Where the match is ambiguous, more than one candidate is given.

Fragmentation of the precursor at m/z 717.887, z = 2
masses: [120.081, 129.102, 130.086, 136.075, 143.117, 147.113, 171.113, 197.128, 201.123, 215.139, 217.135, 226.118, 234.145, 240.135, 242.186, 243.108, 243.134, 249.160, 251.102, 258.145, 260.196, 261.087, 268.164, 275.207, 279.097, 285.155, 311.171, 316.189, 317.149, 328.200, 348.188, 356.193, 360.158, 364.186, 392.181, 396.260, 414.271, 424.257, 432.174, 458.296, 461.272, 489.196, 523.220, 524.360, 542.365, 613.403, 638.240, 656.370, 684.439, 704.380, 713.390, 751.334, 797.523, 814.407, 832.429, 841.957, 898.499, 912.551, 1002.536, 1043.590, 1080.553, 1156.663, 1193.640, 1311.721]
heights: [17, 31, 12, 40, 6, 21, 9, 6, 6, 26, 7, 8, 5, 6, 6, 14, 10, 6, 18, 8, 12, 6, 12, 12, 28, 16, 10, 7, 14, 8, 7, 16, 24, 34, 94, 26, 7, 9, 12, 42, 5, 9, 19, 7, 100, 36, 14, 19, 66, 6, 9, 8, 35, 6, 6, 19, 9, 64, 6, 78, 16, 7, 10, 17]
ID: (fo)-SYIMDIAAPGLKK (0.75); else S(fo)YIMDIAAPGLKK (0.10)
Species: Segatella baroniae; Neutral mass: 1433.759 Da
Peak annotations, taking the likeliest candidate: 147.113 is y1; 275.207 is y2; 542.365 is y5; 613.403 is y6; 684.439 is y7; 797.523 is y8; 912.551 is y9; 1043.590 is y10; 1156.663 is y11; 279.097 is b2; 392.181 is b3; 523.220 is b4; 751.334 is b6; 129.102 is y1-18; 130.086 is y1-17; 261.087 is b2-18; 251.102 is a2; 364.186 is a3; 143.117 is int GL-28; 171.113 is int GL; 226.118 is int APG; 240.135 is int AAP; 242.186 is int LK; 268.164 is int PGL; 360.158 is int IMD; 396.260 is int PGLK; 136.075 is Y immonium

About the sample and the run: Taxonomy: Segatella baroniae B14. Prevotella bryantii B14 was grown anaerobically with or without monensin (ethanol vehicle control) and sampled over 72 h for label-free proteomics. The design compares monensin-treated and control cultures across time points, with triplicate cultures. Sample conditions: strain: B14; material: cells; medium: M2-B. Digestion of the proteins employed trypsin. Spectra were acquired by HCD fragmentation; the instrument was Q Exactive HF.